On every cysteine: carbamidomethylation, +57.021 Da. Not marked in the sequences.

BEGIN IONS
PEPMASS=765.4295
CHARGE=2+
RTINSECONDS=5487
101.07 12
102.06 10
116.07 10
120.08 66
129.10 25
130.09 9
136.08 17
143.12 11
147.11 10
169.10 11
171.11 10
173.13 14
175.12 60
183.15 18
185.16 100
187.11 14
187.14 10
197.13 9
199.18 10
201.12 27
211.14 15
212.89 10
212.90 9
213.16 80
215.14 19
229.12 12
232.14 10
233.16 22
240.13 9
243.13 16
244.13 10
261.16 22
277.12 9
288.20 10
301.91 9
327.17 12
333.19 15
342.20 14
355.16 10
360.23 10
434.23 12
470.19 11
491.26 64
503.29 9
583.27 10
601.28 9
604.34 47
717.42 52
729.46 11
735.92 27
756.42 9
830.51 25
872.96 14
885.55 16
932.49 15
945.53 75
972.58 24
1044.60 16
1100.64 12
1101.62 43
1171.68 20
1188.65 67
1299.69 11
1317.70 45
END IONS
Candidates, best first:
1. VLESGVDILIGTTGR (prob. 0.99)
Mods: none; Elemental formula: C66H116N18O23; Mass error: -1.1 ppm; Explained intensity: 60%; Backbone bonds with an ion: 13 of 14; Precursor neutral mass: 1528.844 Da; Order taken from the database: V1-L2
Marked peaks: 102.06 = Imm-E, 143.12 = int. IG-CO, 171.11 = int. IG, 175.12 = y1, 185.16 = a2, 201.12 = int. DI-CO, 213.16 = b2, 215.14 = int. LE-CO, 229.12 = int. DI, 232.14 = y2, 243.13 = int. LE, 244.13 = int. SGV, 333.19 = y3, 342.20 = b3, 434.23 = y4, 491.26 = y5, 604.34 = y6, 717.42 = y7, 756.42 = precursor-H2O 2+, 830.51 = y8, 945.53 = y9, 1044.60 = y10, 1101.62 = y11, 1188.65 = y12, 1299.69 = y13-H2O, 1317.70 = y13
Looks chimeric with: FLVAQSGVLITQVR (2+), giving 261.16 = b2, 360.23 = b3, 503.29 = y4, 729.46 = y6, 885.55 = y8, 972.58 = y9, 1100.64 = y10, 1171.68 = y11

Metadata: Digestion protease: trypsin. Acquisition was done on Q Exactive HF.